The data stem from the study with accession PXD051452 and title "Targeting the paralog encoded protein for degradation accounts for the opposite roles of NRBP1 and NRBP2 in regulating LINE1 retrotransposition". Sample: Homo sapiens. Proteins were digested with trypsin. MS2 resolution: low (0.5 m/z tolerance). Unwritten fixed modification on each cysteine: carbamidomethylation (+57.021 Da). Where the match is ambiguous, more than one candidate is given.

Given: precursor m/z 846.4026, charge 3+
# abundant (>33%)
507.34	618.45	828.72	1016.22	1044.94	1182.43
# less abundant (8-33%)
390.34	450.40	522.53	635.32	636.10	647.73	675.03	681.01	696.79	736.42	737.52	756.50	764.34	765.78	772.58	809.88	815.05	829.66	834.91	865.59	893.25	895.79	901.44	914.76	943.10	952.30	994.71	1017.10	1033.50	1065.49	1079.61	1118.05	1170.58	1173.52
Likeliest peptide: LQEDKE(me)QM(ox)AQQLAEETQGFQR
Assignment confidence: doubtful
Close rivals: LQE(me)DKEQM(ox)AQQLAEETQGFQR (doubtful)
Precursor neutral mass: 2536.186 Da
Assigned peaks for the leading candidate:
- 450.40: y3
- 507.34: y4
- 618.45: y5-NH3
- 635.32: y5
- 736.42: y6
- 772.58: b13²⁺
- 865.59: y7
- 901.44: b15²⁺
- 943.10: b16-H2O²⁺
- 952.30: b16²⁺
- 994.71: y8
- 1016.22: b17²⁺
- 1044.94: b18²⁺
- 1065.49: y9
- 1118.05: b19²⁺
- 1182.43: b20²⁺